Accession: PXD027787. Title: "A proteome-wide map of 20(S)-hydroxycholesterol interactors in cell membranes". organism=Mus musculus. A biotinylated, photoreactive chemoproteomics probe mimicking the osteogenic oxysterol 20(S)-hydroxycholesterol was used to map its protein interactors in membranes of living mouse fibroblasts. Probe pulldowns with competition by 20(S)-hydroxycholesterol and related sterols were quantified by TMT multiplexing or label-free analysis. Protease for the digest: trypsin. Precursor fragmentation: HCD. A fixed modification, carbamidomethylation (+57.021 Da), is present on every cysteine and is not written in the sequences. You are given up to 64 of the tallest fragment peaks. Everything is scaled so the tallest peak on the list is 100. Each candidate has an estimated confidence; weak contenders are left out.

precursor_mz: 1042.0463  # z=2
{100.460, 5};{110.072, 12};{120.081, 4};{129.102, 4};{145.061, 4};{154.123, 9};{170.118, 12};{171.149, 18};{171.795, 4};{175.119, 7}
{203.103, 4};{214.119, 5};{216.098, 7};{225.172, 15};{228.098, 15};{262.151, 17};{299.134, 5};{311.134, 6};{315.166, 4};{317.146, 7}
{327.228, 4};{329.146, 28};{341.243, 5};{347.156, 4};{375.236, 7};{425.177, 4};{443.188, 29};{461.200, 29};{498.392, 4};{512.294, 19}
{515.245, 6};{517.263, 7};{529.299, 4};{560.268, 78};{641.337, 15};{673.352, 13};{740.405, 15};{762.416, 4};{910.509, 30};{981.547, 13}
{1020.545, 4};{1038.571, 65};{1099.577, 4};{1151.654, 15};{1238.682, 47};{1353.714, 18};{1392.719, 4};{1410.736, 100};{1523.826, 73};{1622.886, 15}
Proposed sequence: [Carbamyl]-TTTNVLGDSLGAGIVEHLSR
Confidence: 90%
Not ruled out: none found
Modifications: carbamylation on the N-terminus
Calculated mass: 2082.0705 Da
Error: +3.6 ppm
Measured neutral mass: 2082.078 Da
Order taken from the database: G13-I14
Marked peaks: 175.119 (y1) | 262.151 (y2) | 375.236 (y3) | 512.294 (y4) | 641.337 (y5) | 740.405 (y6) | 910.509 (y8) | 981.547 (y9) | 1038.571 (y10) | 1151.654 (y11) | 1238.682 (y12) | 1353.714 (y13) | 1410.736 (y14) | 1523.826 (y15) | 762.416 (y15++) | 1622.886 (y16) | 145.061 (b1) | 347.156 (b3) | 461.200 (b4) | 560.268 (b5) | 673.352 (b6) | 1392.719 (y14-H2O) | 228.098 (b2-H2O) | 329.146 (b3-H2O) | 443.188 (b4-H2O) | 203.103 (int. TT) | 214.119 (int. NV) | 216.098 (int. TN) | 299.134 (int. TTN-H2O) | 315.166 (int. TNV) | 317.146 (int. TTN) | 110.072 (H immonium)